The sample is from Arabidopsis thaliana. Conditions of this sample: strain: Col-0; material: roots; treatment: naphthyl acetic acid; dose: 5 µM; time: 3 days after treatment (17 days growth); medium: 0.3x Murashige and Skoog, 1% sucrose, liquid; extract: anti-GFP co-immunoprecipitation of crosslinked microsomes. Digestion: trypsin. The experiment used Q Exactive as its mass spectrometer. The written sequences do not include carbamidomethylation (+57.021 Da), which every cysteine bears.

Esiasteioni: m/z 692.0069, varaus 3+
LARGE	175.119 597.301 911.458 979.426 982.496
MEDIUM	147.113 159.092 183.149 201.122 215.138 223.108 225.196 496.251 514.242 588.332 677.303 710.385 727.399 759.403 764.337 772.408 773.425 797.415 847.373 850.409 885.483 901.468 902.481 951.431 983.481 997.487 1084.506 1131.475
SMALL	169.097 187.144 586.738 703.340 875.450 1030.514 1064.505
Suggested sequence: RPEMYSTNIANSITSYAR [99%]
PTMs: none; Chemical formula: C88H140N26O30S; Precursor mass error: +1.9 ppm; Intensity explained: 58%; Bond coverage: 11 of 17; Observed mass: 2072.999 Da; Order not fixed by the main ion series: R1-M4, T7-N8, S15-A17
Fragment matches: 175.119 [y1+], 187.144 [int IT-CO], 201.122 [int SI], 215.138 [int IT], 496.251 [y4+], 514.242 [b4+], 597.301 [y5+], 677.303 [b5+], 710.385 [y6+], 764.337 [b6+], 797.415 [y7+], 847.373 [b7-H2O+], 911.458 [y8+], 951.431 [a8+], 979.426 [b8+], 982.496 [y9+]